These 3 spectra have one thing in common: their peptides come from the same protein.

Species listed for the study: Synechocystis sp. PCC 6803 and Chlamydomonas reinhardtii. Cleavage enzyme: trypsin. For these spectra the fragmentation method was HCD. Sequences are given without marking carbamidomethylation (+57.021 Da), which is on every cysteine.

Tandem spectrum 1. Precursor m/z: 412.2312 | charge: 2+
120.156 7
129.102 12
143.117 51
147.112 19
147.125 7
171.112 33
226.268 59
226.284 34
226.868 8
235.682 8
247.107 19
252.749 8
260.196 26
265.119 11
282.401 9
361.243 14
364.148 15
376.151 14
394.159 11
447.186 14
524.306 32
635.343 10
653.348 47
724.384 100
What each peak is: 147.112 [y1]; 260.196 [y2]; 361.243 [y3]; 524.306 [y4]; 653.348 [y5]; 724.384 [y6]; 171.112 [b2]; 129.102 [y1-H2O]; 635.343 [y5-H2O]; 143.117 [a2]; 247.107 [internal-YT-H2O]; 265.119 [internal-YT]; 364.148 [internal-AEY]; 376.151 [internal-EYT-H2O]; 394.159 [internal-EYT]
Sequence: VAEYTLK
How sure: 0.99

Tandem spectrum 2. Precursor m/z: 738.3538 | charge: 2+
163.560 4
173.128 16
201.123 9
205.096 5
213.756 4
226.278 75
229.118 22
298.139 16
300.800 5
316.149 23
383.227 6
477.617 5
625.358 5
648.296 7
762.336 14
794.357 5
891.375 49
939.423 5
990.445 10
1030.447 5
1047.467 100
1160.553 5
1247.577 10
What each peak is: 648.296 [y5]; 762.336 [y6]; 891.375 [y7]; 990.445 [y8]; 1047.467 [y9]; 1160.553 [y10]; 1247.577 [y11]; 229.118 [b2]; 316.149 [b3]; 1030.447 [y9-NH3]; 298.139 [b3-H2O]; 201.123 [a2]
Sequence: LDSIGVENTEENR
How sure: 0.99

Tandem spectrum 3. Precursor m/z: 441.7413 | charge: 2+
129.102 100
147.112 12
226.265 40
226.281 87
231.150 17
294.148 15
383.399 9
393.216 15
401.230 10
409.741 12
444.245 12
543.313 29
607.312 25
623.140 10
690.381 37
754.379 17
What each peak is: 147.112 [y1]; 294.148 [y2]; 393.216 [y3]; 607.312 [y5]; 754.379 [y6]; 129.102 [y1-H2O]; 444.245 [y4-CH4SO]; 543.313 [y5-CH4SO]; 690.381 [y6-CH4SO]; 409.741 [prec-CH4SO 2+]
Sequence: KFVDVM[Oxidation]K
How sure: 0.99

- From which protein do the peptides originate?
  Fructose-bisphosphate aldolase 1, chloroplastic (ALDCHL, Q42690, Chlamydomonas reinhardtii).

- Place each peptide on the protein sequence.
  LDSIGVENTEENR (62-74), KFVDVMK (110-116), VAEYTLK (265-271).

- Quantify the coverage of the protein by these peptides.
  They cover 27 of 377 residues (7%).